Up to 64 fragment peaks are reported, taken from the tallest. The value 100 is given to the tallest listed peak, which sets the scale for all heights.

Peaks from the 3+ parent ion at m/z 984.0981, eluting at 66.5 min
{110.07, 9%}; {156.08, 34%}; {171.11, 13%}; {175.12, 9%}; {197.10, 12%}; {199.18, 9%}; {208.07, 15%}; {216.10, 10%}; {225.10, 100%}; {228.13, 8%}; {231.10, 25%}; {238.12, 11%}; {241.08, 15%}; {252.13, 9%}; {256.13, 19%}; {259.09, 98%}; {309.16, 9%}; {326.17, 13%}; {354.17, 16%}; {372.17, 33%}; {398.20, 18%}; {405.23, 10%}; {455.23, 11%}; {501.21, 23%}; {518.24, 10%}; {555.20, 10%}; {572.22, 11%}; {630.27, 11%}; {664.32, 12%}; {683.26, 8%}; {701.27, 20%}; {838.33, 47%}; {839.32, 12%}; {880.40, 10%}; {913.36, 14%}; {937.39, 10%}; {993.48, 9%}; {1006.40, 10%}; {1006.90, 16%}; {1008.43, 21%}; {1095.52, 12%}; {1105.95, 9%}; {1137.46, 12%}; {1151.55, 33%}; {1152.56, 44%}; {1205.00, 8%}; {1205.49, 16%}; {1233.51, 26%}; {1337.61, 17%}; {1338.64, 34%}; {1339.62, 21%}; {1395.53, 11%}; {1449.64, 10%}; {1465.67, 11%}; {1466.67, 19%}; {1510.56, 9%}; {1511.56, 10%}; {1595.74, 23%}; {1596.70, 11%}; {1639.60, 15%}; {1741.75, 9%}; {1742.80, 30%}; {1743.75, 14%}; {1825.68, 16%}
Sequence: EELLGPTAQWSVEDEEEAVHEQC(cam)QH (prob. 99%)
Monoisotopic mass: 2949.2723 Da
Mass error: +0.1 ppm
Bonds covered: 17 of 24
Source protein: Lymphocyte-specific protein 1 (LSP1, P33241)
Protein's organism: Homo sapiens
Measured neutral mass: 2949.272 Da
Fragment matches:
110.07	imm H
156.08	y1
231.10	a2
238.12	internal GPT-H2O
241.08	b2-H2O
256.13	internal GPT
259.09	b2
354.17	b3-H2O
372.17	b3
398.20	internal PTAQ
555.20	y4-NH3
572.22	y4
683.26	y5-H2O
701.27	y5
838.33	y6
913.36	y15^2
937.39	y7
1006.40	y16^2
1006.90	y16^2 M+1
1008.43	y8
1105.95	y18^2
1137.46	y9
1205.00	y20^2
1233.51	y21^2
1337.61	y23-H2O^2
1395.53	y11
1510.56	y12
1511.56	y12 M+1
1639.60	y13

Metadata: The sample was prepared from Homo sapiens. Experimental condition: clinical group: histologically normal; time: adult; material: B cells; extract: basic reversed-phase peptide fractionation; method: basic reversed-phase fractionation, LTQ Orbitrap Elite; fraction: 22. Fragmentation type: HCD.